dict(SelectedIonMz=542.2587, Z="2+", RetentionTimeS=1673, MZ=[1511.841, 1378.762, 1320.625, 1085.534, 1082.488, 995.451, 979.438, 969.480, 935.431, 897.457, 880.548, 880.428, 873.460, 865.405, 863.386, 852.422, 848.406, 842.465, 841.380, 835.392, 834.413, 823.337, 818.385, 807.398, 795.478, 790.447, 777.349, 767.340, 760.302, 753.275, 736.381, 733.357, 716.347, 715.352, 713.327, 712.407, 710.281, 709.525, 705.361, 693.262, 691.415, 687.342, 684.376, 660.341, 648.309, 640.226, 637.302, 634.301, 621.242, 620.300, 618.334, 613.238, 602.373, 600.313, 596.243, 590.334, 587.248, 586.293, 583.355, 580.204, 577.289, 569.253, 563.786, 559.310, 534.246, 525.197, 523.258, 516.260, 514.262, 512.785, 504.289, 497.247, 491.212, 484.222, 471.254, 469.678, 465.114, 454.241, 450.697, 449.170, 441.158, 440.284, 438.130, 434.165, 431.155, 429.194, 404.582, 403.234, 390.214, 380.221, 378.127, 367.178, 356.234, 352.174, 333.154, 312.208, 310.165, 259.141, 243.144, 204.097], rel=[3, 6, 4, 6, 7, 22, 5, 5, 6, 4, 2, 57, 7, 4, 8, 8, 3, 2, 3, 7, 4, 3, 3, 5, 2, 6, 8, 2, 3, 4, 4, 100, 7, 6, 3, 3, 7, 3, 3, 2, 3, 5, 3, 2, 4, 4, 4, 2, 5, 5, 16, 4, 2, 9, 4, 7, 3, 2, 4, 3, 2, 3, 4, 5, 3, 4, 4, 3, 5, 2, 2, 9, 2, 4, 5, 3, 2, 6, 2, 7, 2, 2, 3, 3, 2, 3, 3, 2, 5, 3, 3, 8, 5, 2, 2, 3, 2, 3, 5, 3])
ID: NKIN[Deamidated]FDFNA
Certainty: confident, 99%
Formula: C49H70N12O16; Precursor mass error: -0.4 ppm; Intensity explained: 45%; Bonds covered: 7 of 8; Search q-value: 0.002; Measured neutral mass: 1082.503 Da; Order not shown by the fragments: N8-A9
What each peak is:
ion	m/z
y2	204.097
b2	243.144
b3	356.234
b6^2	367.178
y4-NH3	449.170
b4-NH3	454.241
b4	471.254
KIN[Deamidated]F internal	504.289
a5	590.334
y5-NH3	596.243
b5-H2O	600.313
b5	618.334
a6	705.361
y6-H2O	710.281
b6-H2O	715.352
b6	733.357
y7	841.380
b7-NH3	863.386
b7	880.428
y8	969.480

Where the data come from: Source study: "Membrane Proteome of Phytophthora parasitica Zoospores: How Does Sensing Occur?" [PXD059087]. Organism(s): Phytophthora nicotianae. Experimental condition: material: zoospore flagella membrane fraction; time: zoospore stage; medium: V8 liquid medium, then 2% water agar for 7 days, zoospores released in water; extract: membrane-enriched (Mem-PER), SDS-PAGE gel band in-gel tryptic digest. Digest: trypsin. Mass spectrometer used: timsTOF Pro.